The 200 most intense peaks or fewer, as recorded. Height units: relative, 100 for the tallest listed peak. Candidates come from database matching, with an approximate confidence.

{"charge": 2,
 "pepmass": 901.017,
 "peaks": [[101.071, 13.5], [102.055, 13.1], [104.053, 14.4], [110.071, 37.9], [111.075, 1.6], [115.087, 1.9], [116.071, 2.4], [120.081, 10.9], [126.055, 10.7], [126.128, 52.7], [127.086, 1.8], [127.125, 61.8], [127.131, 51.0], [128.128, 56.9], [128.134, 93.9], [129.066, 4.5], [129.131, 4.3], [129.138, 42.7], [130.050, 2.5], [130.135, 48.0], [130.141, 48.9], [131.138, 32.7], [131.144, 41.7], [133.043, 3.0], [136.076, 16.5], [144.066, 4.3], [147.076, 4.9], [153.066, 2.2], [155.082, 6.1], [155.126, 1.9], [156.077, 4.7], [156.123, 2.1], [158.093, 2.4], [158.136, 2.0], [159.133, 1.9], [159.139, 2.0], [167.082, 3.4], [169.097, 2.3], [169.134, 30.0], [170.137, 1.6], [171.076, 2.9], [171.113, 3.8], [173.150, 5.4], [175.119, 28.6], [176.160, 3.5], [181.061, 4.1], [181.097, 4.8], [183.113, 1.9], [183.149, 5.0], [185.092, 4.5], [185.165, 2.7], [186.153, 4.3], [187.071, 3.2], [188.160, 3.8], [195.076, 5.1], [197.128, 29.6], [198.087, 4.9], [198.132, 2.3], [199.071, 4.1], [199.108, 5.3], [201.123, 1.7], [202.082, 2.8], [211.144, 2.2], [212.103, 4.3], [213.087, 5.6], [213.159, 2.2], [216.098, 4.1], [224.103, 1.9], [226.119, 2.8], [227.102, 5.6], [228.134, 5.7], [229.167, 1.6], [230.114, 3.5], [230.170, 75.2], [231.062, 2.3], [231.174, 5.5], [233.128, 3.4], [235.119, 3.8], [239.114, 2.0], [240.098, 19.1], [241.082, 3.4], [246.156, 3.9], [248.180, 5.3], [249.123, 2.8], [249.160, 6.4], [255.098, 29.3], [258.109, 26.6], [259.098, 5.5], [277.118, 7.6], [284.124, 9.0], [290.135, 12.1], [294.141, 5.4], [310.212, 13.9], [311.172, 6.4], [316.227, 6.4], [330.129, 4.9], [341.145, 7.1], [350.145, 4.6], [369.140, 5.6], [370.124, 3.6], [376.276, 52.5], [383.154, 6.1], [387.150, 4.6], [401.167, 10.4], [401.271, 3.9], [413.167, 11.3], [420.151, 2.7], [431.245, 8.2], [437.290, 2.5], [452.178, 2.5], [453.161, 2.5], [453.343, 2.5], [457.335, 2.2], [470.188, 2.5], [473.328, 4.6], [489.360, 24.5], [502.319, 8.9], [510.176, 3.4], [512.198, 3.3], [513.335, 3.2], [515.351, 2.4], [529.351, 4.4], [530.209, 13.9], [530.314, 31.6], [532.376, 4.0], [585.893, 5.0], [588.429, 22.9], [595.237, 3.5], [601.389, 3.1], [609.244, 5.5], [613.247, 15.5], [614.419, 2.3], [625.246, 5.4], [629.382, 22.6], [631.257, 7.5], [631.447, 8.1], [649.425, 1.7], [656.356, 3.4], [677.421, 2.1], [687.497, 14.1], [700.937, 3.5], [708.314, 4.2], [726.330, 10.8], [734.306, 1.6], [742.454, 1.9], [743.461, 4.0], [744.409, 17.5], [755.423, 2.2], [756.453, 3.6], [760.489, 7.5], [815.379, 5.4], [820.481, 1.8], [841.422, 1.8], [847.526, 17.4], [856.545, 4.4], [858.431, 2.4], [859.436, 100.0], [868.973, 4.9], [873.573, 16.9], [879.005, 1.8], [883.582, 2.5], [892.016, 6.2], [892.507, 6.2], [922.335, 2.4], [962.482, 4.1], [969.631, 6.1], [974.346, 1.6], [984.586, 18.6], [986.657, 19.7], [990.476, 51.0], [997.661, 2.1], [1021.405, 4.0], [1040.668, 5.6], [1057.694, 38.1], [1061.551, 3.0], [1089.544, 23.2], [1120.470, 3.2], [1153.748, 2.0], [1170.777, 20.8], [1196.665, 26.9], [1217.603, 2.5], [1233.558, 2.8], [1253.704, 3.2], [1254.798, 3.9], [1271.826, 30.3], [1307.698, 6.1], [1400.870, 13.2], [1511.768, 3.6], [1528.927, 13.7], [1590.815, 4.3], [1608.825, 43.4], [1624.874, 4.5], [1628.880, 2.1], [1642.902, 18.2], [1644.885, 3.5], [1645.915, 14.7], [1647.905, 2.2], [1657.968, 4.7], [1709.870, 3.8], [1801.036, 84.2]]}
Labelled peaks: 175.119 y1+, 532.376 y2+, 631.447 y3+, 760.489 y4+, 873.573 y5+, 986.657 y6+, 1057.694 y7+, 529.351 y7++, 1170.777 y8+, 585.893 y8++, 1271.826 y9+, 1400.870 y10+, 700.937 y10++, 1528.927 y11+, 1657.968 y12+, 144.066 b1+, 401.167 b3+, 530.209 b4+, 631.257 b5+, 815.379 b7+, 158.093 y1-NH3+, 515.351 y2-NH3+, 614.419 y3-NH3+, 743.461 y4-NH3+, 856.545 y5-NH3+, 969.631 y6-NH3+, 1040.668 y7-NH3+, 1153.748 y8-NH3+, 1254.798 y9-NH3+, 756.453 y11-NH3++, 820.481 y12-H2O++, 255.098 b2-H2O+, 383.154 b3-H2O+, 512.198 b4-H2O+, 613.247 b5-H2O+, 726.330 b6-H2O+, 116.071 a1+, 892.016 p-H2O++, 1801.036 p+, 369.140 int(EQE-H2O), 387.150 int(EQE), 101.071 immonium Q, 102.055 immonium E, 230.170 whole tag, 126.128 reporter ion, 127.125 reporter ion, 127.131 reporter ion, 128.128 reporter ion, 128.134 reporter ion, 129.131 reporter ion, 129.138 reporter ion, 130.135 reporter ion, 130.141 reporter ion, 131.138 reporter ion, 131.144 reporter ion, 231.174 whole tag iso1
Leading candidate: [Acetyl]-TEQETLALLEVK[TMT6plex]R
How sure: 99%
Lower-ranked matches: none close
PTMs: acetylation on the N-terminus and a TMT 6/10/11-plex tag on K12 | Molecular formula: C76[13C]4H138N19[15N]O26 | Theoretical neutral mass: 1800.0196 Da | Matched intensity: 49% | Cleavages seen: 12 of 12 | Measured neutral mass: 1800.019 Da

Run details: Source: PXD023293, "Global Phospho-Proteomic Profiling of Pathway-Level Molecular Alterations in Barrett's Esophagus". Taxonomy: Homo sapiens. The protein sample was treated with trypsin for digestion. Analysis was carried out on Q Exactive HF-X. The peak lists were processed by MaxQuant, which moves fragments of known charge to their 1+ m/z.